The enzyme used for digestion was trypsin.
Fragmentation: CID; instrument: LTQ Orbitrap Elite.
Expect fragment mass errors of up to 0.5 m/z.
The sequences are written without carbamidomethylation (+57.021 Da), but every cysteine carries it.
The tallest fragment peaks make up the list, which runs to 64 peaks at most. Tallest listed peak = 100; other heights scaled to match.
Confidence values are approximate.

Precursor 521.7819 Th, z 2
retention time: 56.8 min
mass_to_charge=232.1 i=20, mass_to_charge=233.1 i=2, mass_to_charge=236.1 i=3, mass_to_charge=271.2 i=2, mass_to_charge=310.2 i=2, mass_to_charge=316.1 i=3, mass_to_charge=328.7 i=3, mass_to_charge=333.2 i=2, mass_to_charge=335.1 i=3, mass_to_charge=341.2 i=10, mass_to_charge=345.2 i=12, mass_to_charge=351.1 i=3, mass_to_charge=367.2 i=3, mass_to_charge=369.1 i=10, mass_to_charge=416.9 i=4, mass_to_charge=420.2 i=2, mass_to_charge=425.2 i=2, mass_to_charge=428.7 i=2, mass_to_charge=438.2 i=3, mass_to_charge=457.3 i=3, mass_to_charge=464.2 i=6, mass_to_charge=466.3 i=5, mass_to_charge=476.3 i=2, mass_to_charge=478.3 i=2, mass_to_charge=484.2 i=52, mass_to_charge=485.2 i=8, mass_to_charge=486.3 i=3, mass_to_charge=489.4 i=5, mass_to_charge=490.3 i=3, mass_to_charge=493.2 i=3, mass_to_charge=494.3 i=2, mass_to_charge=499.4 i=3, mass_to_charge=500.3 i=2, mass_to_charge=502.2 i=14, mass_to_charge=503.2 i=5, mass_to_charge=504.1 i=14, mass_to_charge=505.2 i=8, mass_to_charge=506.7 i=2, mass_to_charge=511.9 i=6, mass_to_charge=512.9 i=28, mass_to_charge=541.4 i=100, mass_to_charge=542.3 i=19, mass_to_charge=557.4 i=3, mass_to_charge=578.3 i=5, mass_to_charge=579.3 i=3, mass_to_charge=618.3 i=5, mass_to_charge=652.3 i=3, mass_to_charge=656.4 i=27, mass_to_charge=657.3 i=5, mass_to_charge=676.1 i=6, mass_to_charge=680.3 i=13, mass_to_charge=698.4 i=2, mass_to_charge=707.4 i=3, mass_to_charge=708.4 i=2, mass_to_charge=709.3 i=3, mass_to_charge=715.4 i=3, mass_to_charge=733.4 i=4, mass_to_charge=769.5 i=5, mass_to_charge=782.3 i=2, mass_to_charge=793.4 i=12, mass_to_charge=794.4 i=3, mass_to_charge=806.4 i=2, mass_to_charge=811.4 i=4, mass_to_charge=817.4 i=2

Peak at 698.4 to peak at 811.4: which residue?
Gap of 113.0 observed, consistent with residue mass 113.1 for leucine or isoleucine (L/I).

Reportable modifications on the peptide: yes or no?
The answer is no.

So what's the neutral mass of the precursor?
Result 1041.549 Da; calc: (m/z − 1.00728) × 2.

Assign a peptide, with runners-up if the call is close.
EGSLDPVIGR - confident

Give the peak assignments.
232.1 y2; 345.2 y3; 541.4 y5; 656.4 y6; 769.5 y7; 502.2 b5; 698.4 b7; 811.4 b8; 369.1 b4-H2O; 484.2 b5-H2O; 680.3 b7-H2O; 793.4 b8-H2O; 512.9 precursor-H2O 2+; 485.2 b5-H2O 13C; 503.2 b5 13C; 542.3 y5 13C; 657.3 y6 13C; 794.4 b8-H2O 13C

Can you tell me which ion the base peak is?
m/z 541.4 is labelled y5, which refers to the last 5 residues (PVIGR), charge 1+.

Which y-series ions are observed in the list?
y2, y3, y5, y6 and y7.